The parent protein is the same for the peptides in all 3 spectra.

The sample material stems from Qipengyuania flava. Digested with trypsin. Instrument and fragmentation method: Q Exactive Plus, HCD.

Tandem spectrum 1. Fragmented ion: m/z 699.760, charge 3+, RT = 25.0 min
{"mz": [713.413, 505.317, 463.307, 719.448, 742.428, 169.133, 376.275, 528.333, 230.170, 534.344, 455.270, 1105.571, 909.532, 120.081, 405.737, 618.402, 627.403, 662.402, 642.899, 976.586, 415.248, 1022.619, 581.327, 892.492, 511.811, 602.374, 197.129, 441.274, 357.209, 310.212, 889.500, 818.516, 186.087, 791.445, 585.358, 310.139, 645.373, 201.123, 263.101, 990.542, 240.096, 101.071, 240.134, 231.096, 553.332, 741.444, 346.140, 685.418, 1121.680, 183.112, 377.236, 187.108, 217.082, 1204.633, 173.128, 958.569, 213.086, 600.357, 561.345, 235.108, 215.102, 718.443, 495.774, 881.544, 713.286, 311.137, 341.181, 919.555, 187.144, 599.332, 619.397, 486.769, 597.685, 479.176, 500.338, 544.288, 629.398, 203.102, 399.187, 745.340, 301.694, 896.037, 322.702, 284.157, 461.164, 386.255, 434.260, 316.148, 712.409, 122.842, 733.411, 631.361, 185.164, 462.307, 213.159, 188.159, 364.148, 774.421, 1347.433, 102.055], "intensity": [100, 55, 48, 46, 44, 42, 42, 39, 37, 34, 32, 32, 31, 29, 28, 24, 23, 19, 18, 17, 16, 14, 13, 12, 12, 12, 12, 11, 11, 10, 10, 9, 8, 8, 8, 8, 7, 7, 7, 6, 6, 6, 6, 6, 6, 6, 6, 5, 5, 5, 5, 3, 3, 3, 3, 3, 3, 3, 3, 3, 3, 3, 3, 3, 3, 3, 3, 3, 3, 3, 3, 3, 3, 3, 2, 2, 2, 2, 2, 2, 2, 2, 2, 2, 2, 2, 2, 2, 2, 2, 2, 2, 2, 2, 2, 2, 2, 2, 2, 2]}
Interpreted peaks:
y1	376.275
y2	505.317
y3	618.402
y4	719.448
y5	818.516
y6	919.555
y7	976.586
b2	415.248
b3	528.333
b4	585.358
b5	713.413
b7	909.532
b8	1022.619
b9	1121.680
y7-18	958.569
a3	500.338
a5	685.418
int. PVL	310.212
imm(Q)	101.071
imm(E)	102.055
intact tag	230.170
Call: (+229.16)-NAIGQPVLVGTVTIEK(+229.16) (secure, 99%)

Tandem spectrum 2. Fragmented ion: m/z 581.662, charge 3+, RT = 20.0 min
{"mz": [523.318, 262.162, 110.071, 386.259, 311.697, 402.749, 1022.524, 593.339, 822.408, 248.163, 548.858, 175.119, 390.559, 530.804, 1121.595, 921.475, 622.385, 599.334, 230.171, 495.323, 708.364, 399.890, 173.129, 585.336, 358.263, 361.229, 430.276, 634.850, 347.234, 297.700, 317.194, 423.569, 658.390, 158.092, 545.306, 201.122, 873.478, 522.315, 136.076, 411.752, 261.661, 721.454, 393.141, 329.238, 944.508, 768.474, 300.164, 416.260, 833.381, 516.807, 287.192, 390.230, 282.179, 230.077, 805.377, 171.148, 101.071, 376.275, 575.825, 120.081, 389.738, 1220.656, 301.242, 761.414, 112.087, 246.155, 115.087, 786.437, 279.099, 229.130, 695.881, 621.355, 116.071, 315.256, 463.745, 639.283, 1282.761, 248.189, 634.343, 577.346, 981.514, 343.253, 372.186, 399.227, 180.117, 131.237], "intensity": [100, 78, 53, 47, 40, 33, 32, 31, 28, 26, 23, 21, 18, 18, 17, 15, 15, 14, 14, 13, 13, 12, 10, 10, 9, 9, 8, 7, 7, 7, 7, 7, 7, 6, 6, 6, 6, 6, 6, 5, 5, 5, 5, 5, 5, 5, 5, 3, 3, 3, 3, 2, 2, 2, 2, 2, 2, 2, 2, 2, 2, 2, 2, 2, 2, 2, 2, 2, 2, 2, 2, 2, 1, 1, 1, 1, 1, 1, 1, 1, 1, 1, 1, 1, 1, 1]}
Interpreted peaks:
y1	175.119
y2	246.155
y3	317.194
y4	430.276
y5	593.339
y6	708.364
y7	822.408
y8	921.475
y9	1022.524
y10	1121.595
y11	1220.656
b1	287.192
b2	386.259
b3	523.318
b3^2	262.162
b4	622.385
b4^2	311.697
b5	721.454
b5^2	361.229
b6^2	411.752
b9^2	575.825
y1-17	158.092
y2-17	229.130
y3-17	300.164
y7-17	805.377
b6-18^2	402.749
a2	358.263
a3	495.323
int. VT-28	173.129
int. VT	201.122
int. ND	230.077
int. DY	279.099
int. NDY	393.141
imm(H)	110.071
imm(R-17)	112.087
imm(Y)	136.076
intact tag	230.171
Call: (+229.16)-GVHVVTVNDYLAAR (secure, 99%)

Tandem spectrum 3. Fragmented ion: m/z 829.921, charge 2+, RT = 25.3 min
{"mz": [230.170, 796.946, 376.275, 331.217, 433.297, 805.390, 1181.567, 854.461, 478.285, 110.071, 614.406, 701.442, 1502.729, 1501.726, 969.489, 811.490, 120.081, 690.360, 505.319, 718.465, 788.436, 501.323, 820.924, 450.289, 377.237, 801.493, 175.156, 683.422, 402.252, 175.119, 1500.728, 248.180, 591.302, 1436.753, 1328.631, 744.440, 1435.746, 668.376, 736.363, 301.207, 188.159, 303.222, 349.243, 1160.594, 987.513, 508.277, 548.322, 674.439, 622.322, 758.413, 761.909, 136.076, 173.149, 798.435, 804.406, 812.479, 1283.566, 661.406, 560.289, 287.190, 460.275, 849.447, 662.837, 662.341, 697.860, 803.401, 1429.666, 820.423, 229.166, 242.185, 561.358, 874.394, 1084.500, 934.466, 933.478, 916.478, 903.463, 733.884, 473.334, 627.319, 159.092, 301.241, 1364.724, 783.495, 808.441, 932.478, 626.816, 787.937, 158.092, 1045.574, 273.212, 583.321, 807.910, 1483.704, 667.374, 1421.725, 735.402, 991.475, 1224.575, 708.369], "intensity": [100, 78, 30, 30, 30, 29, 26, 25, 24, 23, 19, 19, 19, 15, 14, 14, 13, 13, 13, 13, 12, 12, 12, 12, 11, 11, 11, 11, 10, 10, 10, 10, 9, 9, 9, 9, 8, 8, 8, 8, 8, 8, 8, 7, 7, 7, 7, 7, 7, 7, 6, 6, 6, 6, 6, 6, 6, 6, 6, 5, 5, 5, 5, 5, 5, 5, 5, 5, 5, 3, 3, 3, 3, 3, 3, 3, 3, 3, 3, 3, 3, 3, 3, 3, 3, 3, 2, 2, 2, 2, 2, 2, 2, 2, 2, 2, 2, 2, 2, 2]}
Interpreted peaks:
y1	376.275
y2	505.319
y3	668.376
y4	854.461
y5	969.489
y6	1084.500
y7	1181.567
y8	1328.631
b1	331.217
b2	478.285
b4	690.360
b5	805.390
b6	991.475
b8	1283.566
b2-18	460.275
a1	303.222
a2	450.289
parent-18^2	820.924
imm(F)	120.081
imm(Y)	136.076
imm(W)	159.092
intact tag	230.170
Call: (+229.16)-TFPDDWYEK(+229.16) (probable, 90%)
Likely co-fragmented peptide: (+229.16)-FMNNLM(+15.99)LDGK(+229.16), charge 2, m/z 828.95; its peaks: y2 433.297, b2 508.277, y3 548.322, b3 622.322, y4 661.406, b4 736.363, y5 808.441, b5 849.447

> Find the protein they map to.
Protein translocase subunit SecA (secA, A0A5P6NC11).

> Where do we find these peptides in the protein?
GVHVVTVNDYLAAR (125-138), TFPDDWYEK (245-253), NAIGQPVLVGTVTIEK (433-448).

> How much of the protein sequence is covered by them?
4% (39 of 921 residues).